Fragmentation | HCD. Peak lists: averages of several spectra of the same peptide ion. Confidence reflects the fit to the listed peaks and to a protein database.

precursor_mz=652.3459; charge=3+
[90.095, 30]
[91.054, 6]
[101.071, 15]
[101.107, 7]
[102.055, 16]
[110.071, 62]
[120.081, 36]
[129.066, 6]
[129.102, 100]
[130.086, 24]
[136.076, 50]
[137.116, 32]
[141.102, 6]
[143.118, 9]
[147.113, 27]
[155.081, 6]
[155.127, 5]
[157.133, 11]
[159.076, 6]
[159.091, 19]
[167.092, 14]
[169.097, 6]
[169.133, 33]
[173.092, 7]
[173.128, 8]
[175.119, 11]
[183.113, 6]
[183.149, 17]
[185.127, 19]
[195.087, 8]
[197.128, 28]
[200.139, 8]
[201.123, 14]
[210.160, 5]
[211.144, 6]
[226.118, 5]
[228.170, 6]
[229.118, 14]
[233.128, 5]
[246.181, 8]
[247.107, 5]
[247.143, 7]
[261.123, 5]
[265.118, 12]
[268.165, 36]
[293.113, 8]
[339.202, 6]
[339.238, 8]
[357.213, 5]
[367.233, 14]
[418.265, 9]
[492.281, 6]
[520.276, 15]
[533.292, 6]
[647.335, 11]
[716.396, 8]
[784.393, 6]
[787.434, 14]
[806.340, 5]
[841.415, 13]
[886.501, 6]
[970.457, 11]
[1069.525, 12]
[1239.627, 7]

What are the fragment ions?
147.113 is y1 +K; 246.181 is y2 +V; 418.265 is y4 +AT; 533.292 is y5 +N(+0.98); 647.335 is y6 +N; 784.393 is y7 +H; 841.415 is y8 +G; 970.457 is y9 +E; 1069.525 is y10 +V; 1239.627 is y12 +AV; 228.170 is b2 +KV; 357.213 is b3 +E; 520.276 is b4 +Y; 716.396 is b6 +PV; 787.434 is b7 +A; 886.501 is b8 +V; 129.102 is y1-H2O; 130.086 is y1-NH3; 201.123 is y4-NH3++; 210.160 is b2-H2O; 211.144 is b2-NH3; 339.202 is b3-H2O; 101.107 is a1; 492.281 is a4; 268.165 is internal-PVA; 367.233 is internal-PVAV; 102.055 is immonium E; 110.071 is immonium H; 136.076 is immonium Y

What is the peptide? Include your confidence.
KVEYPVAVVEGHNN(+0.98)ATVK
How sure: 90%
Alternative assignments: KVEYPVAVVEGHN(+0.98)NATVK, probability 10%
These differ only in where the modification sits.

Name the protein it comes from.
Molybdate-binding protein ModA (modA, P37329), residues 217 to 234.

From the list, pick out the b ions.
b2, b3, b4, b6, b7 and b8.